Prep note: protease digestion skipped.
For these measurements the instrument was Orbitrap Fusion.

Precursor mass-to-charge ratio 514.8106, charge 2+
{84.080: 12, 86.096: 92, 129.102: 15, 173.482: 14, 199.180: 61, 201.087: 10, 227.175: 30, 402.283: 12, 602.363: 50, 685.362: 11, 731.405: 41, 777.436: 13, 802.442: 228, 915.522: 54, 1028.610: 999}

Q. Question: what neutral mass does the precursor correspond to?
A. Applying (m/z − 1.00728) × 2 yields 1027.607 Da.

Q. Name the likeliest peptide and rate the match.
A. {"LLAEAERKV": "firm"}

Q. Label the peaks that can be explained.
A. 402.283 [y3], 602.363 [y5], 731.405 [y6], 802.442 [y7], 915.522 [y8], 227.175 [b2], 199.180 [a2], 1028.610 [prec], 84.080 [K-NH3 immonium], 86.096 [L/I immonium]

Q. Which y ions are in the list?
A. y3, y5, y6, y7 and y8.

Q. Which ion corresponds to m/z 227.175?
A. The peak at m/z 227.175 comes from b2, that is, the first 2 residues (LL), charge 1+.

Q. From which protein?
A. Alpha-soluble NSF attachment protein (NAPA, P54920), residues 13 to 21.

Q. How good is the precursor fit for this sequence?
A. The calculated m/z is 514.8086, so the error is +3.9 ppm.